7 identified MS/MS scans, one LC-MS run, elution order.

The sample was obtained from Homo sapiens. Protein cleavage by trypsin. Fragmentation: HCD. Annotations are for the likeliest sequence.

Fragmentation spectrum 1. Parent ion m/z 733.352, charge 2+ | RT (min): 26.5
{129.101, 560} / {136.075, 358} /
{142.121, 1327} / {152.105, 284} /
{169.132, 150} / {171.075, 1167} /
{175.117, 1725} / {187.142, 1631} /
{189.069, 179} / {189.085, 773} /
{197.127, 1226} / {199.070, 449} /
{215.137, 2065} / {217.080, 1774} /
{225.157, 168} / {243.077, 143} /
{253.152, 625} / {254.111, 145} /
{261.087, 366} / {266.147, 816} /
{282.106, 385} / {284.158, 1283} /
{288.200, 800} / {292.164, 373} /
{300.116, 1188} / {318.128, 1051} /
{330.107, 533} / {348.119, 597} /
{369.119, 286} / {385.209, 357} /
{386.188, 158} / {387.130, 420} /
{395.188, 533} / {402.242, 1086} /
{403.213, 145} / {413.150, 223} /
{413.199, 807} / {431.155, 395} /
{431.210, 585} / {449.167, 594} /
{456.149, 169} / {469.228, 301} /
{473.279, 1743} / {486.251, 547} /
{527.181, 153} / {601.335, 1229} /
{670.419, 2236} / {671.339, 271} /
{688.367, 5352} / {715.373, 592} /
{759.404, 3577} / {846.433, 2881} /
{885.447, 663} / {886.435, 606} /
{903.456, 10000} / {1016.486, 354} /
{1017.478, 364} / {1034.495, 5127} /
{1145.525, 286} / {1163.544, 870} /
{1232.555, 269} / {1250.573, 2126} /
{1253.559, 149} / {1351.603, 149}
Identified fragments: 171.075 (int TS-H2O) | 175.117 (y1) | 187.142 (a2) | 189.069 (int MG) | 189.085 (int TS) | 197.127 (b2-H2O) | 199.070 (int SE-H2O) | 215.137 (b2) | 217.080 (int SE) | 243.077 (int EM-H2O) | 261.087 (int EM) | 284.158 (b3-H2O) | 288.200 (y2) | 300.116 (int TSE-H2O) | 318.128 (int TSE) | 330.107 (int SEM-H2O) | 348.119 (int SEM) | 402.242 (y3) | 403.213 (a4) | 413.199 (b4-H2O) | 431.210 (b4) | 449.167 (int TSEM) | 473.279 (y4) | 601.335 (y5) | 671.339 (y6-NH3) | 688.367 (y6) | 759.404 (y7) | 846.433 (y8) | 885.447 (y9-H2O) | 886.435 (y9-NH3) | 903.456 (y9) | 1016.486 (y10-H2O) | 1017.478 (y10-NH3) | 1034.495 (y10) | 1145.525 (y11-H2O) | 1163.544 (y11) | 1232.555 (y12-H2O) | 1250.573 (y12) | 1351.603 (y13)
Proposed peptide: ITSEMGSASQANIR selected as M+1 (confidence 0.90)
Residues whose order the peaks leave open: none

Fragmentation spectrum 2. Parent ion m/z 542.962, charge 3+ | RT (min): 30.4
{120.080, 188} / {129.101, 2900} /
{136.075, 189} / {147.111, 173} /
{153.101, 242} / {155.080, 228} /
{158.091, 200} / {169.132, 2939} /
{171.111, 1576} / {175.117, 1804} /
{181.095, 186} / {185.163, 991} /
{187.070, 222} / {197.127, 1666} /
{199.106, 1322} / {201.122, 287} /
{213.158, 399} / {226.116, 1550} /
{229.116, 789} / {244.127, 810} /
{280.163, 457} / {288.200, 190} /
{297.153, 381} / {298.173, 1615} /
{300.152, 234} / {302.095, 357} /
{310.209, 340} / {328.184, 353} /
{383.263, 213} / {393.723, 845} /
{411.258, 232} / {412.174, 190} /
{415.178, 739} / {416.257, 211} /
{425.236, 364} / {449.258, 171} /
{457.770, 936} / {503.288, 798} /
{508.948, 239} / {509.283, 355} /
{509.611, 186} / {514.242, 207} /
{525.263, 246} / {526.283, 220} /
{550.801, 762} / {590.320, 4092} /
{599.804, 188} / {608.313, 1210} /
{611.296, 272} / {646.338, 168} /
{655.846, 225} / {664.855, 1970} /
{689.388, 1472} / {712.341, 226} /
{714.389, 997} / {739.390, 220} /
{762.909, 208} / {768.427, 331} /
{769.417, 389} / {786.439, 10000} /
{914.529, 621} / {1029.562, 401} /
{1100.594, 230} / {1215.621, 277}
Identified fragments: 158.091 (y1-NH3) | 169.132 (int PV-CO) | 171.111 (a2) | 175.117 (y1) | 181.095 (b2-H2O) | 185.163 (int VI-CO) | 187.070 (int DA) | 197.127 (int PV) | 199.106 (b2) | 201.122 (int ID-CO) | 213.158 (int VI) | 229.116 (int ID) | 244.127 (int DK) | 280.163 (b3-H2O) | 288.200 (y2) | 298.173 (b3) | 300.152 (int IDA) | 302.095 (int DAD) | 310.209 (int PVI) | 328.184 (int VID) | 383.263 (a4) | 393.723 (y7++) | 411.258 (b4) | 415.178 (int IDAD) | 416.257 (y3) | 425.236 (int PVID) | 449.258 (y8-NH3++) | 457.770 (y8++) | 503.288 (y4) | 508.948 (y14+++) | 509.283 (y14+++ iso1) | 526.283 (b5) | 550.801 (y10++) | 590.320 (y5) | 599.804 (y11-NH3++) | 608.313 (y11++) | 611.296 (int PVIDAD) | 655.846 (y12-H2O++) | 664.855 (y12++) | 689.388 (y6) | 712.341 (b7) | 714.389 (y13++) | 762.909 (y14++) | 768.427 (y7-H2O) | 769.417 (y7-NH3) | 786.439 (y7) | 914.529 (y8) | 1029.562 (y9) | 1100.594 (y10) | 1215.621 (y11)
Proposed peptide: TPVIDADKPVSSQLR selected as M+1 (confidence 0.90)
Residues whose order the peaks leave open: none

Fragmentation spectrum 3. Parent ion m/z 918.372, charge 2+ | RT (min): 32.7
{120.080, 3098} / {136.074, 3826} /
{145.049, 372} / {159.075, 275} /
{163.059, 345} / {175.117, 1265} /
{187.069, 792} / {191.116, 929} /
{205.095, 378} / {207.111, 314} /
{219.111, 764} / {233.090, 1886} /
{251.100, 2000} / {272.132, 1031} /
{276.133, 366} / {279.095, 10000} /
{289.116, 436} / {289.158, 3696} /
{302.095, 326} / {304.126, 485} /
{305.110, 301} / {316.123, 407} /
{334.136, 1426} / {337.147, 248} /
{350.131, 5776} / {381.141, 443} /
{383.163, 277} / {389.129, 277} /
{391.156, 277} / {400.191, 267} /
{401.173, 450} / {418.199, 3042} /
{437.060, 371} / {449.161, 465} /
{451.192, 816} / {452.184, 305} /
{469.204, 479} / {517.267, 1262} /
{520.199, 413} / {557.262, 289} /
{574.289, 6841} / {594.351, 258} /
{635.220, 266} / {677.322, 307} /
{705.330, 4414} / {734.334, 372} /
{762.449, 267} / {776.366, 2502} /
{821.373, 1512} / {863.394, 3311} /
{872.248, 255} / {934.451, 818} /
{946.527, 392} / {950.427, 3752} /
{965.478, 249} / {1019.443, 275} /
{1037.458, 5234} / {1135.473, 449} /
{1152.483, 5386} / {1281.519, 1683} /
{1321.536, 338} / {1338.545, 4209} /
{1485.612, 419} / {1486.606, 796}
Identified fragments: 120.080 (imm F) | 136.074 (imm Y) | 159.075 (int SA) | 175.117 (y1) | 187.069 (int DA) | 191.116 (int AF-CO) | 205.095 (int FG) | 219.111 (int AF) | 251.100 (a2) | 272.132 (y2-NH3) | 276.133 (int AFG) | 279.095 (b2) | 289.158 (y2) | 302.095 (int GED) | 334.136 (int DAF) | 350.131 (b3) | 389.129 (int GEDS) | 391.156 (int DAFG) | 400.191 (y3-H2O) | 401.173 (y3-NH3) | 418.199 (y3) | 449.161 (int FGED) | 517.267 (y4) | 557.262 (y5-NH3) | 574.289 (y5) | 705.330 (y6) | 776.366 (y7) | 863.394 (y8) | 950.427 (y9) | 1019.443 (y10-H2O) | 1037.458 (y10) | 1152.483 (y11) | 1281.519 (y12) | 1338.545 (y13) | 1485.612 (y14) | 1486.606 (y14 iso1)
Proposed peptide: YDAFGEDSSSAMGVENR selected as M+1 (confidence 0.90)
Residues whose order the peaks leave open: Y1-D2

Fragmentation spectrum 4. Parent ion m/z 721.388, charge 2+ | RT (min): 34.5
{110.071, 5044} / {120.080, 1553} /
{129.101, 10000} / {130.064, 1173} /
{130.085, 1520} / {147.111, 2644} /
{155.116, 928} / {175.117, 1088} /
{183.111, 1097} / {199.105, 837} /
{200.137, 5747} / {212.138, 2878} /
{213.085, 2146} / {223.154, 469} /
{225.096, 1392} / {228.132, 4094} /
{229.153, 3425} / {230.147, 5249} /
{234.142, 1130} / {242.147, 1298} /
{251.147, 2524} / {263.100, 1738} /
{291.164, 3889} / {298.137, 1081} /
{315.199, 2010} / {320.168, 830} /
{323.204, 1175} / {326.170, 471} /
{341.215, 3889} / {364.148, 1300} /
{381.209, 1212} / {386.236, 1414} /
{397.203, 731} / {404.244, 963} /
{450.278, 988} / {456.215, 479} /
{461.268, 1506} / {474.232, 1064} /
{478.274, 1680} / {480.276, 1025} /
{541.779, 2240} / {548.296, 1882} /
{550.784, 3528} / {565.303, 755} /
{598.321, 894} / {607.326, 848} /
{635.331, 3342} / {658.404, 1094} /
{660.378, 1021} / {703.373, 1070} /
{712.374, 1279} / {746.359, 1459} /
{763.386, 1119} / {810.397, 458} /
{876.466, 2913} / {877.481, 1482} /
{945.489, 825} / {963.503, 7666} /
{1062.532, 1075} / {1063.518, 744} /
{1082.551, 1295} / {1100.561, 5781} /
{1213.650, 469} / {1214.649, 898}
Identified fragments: 110.071 (imm H) | 129.101 (y1-H2O) | 130.085 (y1-NH3) | 147.111 (y1) | 200.137 (a2) | 223.154 (int LH-CO) | 225.096 (int HS) | 228.132 (b2) | 234.142 (y2) | 242.147 (int LQ) | 251.147 (int LH) | 291.164 (y3) | 323.204 (b3-H2O) | 341.215 (b3) | 386.236 (y4-H2O) | 404.244 (y4) | 450.278 (a4) | 461.268 (y5) | 478.274 (b4) | 541.779 (y11-H2O++) | 548.296 (y6) | 550.784 (y11++) | 565.303 (b5) | 598.321 (y12-H2O++) | 607.326 (y12++) | 635.331 (y7) | 660.378 (b6-H2O) | 712.374 (precursor-NH3++) | 746.359 (y8-NH3) | 763.386 (y8) | 876.466 (y9) | 945.489 (y10-H2O) | 963.503 (y10) | 1082.551 (y11-H2O) | 1100.561 (y11) | 1213.650 (y12) | 1214.649 (y12 iso1)
Proposed peptide: NLLHSLQSSGIGSK selected as M+1 (confidence 0.90)
Residues whose order the peaks leave open: N1-L2

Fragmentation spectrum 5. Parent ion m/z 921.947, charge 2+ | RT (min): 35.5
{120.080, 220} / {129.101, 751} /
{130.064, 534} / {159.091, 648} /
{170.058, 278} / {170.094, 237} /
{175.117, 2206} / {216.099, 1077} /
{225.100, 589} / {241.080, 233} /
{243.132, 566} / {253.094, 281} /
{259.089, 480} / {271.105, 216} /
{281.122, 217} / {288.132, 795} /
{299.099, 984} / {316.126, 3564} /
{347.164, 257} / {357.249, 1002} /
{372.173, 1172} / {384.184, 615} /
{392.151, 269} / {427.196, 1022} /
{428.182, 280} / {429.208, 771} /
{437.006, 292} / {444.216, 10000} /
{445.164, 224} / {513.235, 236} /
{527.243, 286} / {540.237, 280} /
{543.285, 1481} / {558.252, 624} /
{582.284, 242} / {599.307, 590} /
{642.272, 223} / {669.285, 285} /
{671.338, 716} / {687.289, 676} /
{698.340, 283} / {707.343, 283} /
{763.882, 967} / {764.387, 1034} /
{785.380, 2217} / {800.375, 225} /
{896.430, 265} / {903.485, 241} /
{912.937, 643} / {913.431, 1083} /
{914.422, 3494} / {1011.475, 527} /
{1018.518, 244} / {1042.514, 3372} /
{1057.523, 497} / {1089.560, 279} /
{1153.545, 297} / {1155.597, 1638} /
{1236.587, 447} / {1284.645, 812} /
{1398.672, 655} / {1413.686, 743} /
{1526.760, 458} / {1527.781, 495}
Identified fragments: 159.091 (imm W) | 175.117 (y1) | 241.080 (int EE-H2O) | 243.132 (int EI) | 259.089 (int EE) | 288.132 (a2) | 316.126 (b2) | 347.164 (y3) | 372.173 (int EIE) | 384.184 (y7-H2O++) | 429.208 (b3) | 444.216 (y4) | 540.237 (b4-H2O) | 543.285 (y5) | 558.252 (b4) | 669.285 (b5-H2O) | 671.338 (y6) | 687.289 (b5) | 698.340 (y12-H2O++) | 707.343 (y12++) | 763.882 (y13++) | 764.387 (y13++ iso1) | 785.380 (y7) | 800.375 (b6) | 912.937 (precursor-NH3++) | 913.431 (precursor-NH3++ iso1) | 914.422 (y8) | 1042.514 (y9) | 1153.545 (b9-H2O) | 1155.597 (y10) | 1284.645 (y11) | 1398.672 (b11) | 1413.686 (y12) | 1526.760 (y13)
Proposed peptide: WEIEELKENQVPGDR selected as M+1 (confidence 0.90)
Residues whose order the peaks leave open: W1-E2, G13-D14

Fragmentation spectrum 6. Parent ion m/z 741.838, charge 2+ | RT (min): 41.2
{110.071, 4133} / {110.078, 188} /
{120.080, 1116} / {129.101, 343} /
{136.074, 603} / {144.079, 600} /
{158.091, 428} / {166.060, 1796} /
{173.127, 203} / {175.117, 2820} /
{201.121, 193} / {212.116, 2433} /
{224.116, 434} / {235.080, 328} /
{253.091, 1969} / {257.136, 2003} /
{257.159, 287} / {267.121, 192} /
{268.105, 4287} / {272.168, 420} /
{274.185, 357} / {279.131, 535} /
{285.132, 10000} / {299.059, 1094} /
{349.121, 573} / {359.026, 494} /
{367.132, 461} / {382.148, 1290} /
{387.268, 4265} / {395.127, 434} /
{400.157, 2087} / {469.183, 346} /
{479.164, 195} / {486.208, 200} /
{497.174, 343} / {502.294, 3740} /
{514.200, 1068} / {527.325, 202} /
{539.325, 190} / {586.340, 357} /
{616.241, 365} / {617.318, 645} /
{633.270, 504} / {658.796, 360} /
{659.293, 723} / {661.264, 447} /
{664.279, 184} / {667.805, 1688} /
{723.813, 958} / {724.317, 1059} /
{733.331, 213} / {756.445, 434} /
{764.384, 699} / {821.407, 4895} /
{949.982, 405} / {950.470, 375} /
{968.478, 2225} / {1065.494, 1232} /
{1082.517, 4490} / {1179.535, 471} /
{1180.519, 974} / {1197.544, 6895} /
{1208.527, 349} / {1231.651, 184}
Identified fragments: 110.071 (imm H) | 120.080 (imm F) | 158.091 (y1-NH3) | 175.117 (y1) | 253.091 (int HD) | 257.136 (a2) | 257.159 (y2-NH3) | 267.121 (b2-H2O) | 274.185 (y2) | 285.132 (b2) | 367.132 (int HDN) | 382.148 (b3-H2O) | 387.268 (y3) | 400.157 (b3) | 486.208 (a4) | 497.174 (b4-NH3) | 502.294 (y4) | 514.200 (b4) | 617.318 (y5) | 633.270 (a5) | 658.796 (y11-H2O++) | 659.293 (y11-NH3++) | 661.264 (b5) | 667.805 (y11++) | 764.384 (y6) | 821.407 (y7) | 950.470 (y8-H2O) | 968.478 (y8) | 1065.494 (y9-NH3) | 1082.517 (y9) | 1179.535 (y10-H2O) | 1180.519 (y10-NH3) | 1197.544 (y10)
Proposed peptide: FHDNFGFDDLVR selected as M+1 (confidence 0.90)
Residues whose order the peaks leave open: none

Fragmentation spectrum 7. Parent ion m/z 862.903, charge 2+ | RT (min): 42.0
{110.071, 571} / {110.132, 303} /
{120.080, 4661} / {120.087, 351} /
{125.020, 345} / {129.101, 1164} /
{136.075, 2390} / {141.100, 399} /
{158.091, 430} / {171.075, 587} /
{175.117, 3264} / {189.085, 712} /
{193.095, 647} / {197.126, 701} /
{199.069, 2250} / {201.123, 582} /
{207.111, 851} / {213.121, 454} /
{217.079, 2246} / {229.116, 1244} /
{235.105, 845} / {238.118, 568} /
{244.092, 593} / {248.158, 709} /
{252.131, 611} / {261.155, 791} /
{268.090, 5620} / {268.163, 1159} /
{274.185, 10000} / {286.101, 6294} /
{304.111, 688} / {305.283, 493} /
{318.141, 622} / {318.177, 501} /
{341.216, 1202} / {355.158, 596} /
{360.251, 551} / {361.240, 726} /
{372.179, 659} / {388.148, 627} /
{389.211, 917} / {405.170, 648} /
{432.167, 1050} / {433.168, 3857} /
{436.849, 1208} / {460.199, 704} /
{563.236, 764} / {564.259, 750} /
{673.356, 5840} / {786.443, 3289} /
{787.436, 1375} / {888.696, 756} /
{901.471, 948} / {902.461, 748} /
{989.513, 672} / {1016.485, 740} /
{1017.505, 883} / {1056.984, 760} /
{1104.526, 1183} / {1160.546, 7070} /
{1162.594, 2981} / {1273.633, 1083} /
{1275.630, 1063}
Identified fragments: 120.080 (imm F) | 158.091 (y1-NH3) | 175.117 (y1) | 189.085 (a2) | 199.069 (b2-H2O) | 201.123 (int DI-CO) | 207.111 (int SF-CO) | 217.079 (b2) | 229.116 (int DI) | 235.105 (int SF) | 261.155 (int FL) | 274.185 (y2) | 286.101 (b3-H2O) | 304.111 (b3) | 318.177 (int FLG) | 372.179 (y3-NH3) | 389.211 (y3) | 433.168 (b4-H2O) | 564.259 (b5) | 673.356 (y6) | 786.443 (y7) | 901.471 (y8) | 1016.485 (y9) | 1160.546 (y11) | 1273.633 (y12)
Proposed peptide: DTSFLGSDDIGNIDVR selected as M+1 (confidence 0.90)
Residues whose order the peaks leave open: D1-T2, G6-S7, G11-I13